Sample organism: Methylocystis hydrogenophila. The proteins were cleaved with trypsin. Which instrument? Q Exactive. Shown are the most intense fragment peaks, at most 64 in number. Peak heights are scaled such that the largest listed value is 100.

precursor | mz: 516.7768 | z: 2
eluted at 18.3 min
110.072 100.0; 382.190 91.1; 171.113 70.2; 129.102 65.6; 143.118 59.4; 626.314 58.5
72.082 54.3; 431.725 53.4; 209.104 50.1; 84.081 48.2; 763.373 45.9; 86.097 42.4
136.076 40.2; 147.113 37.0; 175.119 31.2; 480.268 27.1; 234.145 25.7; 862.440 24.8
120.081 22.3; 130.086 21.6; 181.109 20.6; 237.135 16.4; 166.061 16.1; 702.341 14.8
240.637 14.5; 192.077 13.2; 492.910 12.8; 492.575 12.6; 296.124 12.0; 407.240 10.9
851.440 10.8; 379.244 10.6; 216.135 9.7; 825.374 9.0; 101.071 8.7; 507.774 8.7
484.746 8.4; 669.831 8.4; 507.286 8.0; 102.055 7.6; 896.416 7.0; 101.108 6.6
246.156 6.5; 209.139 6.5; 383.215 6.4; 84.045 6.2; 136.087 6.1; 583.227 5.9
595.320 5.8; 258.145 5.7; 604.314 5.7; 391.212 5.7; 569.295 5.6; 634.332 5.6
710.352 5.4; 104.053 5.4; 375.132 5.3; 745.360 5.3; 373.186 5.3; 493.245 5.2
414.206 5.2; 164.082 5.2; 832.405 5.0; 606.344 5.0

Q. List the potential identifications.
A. AVVHGSTFSK - 0.99

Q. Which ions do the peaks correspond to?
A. 147.113 (y1) | 234.145 (y2) | 569.295 (y5) | 626.314 (y6) | 763.373 (y7) | 382.190 (y7++) | 862.440 (y8) | 431.725 (y8++) | 171.113 (b2) | 407.240 (b4) | 129.102 (y1-H2O) | 130.086 (y1-NH3) | 216.135 (y2-H2O) | 745.360 (y7-H2O) | 373.186 (y7-H2O++) | 634.332 (b7-H2O) | 143.118 (a2) | 379.244 (a4) | 507.774 (precursor-H2O++) | 209.139 (internal-VH-CO) | 237.135 (internal-VH) | 72.082 (Imm-V) | 84.081 (Imm-K-NH3) | 101.108 (Imm-K) | 110.072 (Imm-H) | 120.081 (Imm-F)

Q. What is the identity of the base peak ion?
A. m/z 110.072 is due to Imm-H, that is, the immonium ion of histidine.